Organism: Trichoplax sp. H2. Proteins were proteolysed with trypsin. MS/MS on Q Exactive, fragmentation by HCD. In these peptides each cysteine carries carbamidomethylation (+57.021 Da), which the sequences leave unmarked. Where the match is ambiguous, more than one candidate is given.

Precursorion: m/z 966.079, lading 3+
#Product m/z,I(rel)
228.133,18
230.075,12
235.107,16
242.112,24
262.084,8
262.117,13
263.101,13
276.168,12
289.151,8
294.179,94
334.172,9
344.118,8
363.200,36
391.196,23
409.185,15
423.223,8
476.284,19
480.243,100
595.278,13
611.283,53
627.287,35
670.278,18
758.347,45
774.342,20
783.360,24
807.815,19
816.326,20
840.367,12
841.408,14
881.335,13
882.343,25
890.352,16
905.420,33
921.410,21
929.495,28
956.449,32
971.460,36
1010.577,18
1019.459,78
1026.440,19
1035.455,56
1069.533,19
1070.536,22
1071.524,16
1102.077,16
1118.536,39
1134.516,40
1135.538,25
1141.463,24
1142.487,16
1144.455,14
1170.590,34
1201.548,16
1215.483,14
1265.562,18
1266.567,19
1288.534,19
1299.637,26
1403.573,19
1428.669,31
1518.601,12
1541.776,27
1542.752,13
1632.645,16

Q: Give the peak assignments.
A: 294.179 y2, 423.223 y3, 480.243 y4, 611.283 y5, 758.347 y6, 905.420 y7, 1019.459 y8, 1118.536 y9, 1265.562 y10, 670.278 b7, 783.360 b8, 840.367 b9, 1026.440 b11, 1141.463 b12, 1288.534 b13, 1403.573 b14, 816.326 b16 2+, 276.168 y2-H2O, 242.112 b3-H2O, 807.815 b16-NH3 2+, 881.335 b17-NH3 2+, 228.133 internal-LGG, 230.075 internal-DN, 235.107 internal-DF-CO, 262.084 internal-NM[+15.9949], 262.117 internal-NF, 263.101 internal-DF, 344.118 internal-DNN, 409.185 internal-NFF, 1266.567 y10 13C

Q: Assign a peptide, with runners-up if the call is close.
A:
#1 STAGDTHLGGEDFDNNM[+15.9949]VNFFMGEFK, probability 0.85
#2 STAGDTHLGGEDFDNNMVNFFM[+15.9949]GEFK, probability 0.10
Same sequence; the site is what is uncertain.

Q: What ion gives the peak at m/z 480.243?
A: The ion y4 accounts for m/z 480.243: the last 4 residues (GEFK), charge 1+.

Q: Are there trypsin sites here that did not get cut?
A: No site was missed.

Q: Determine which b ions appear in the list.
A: b7, b8, b9, b11, b12, b13, b14 and b16.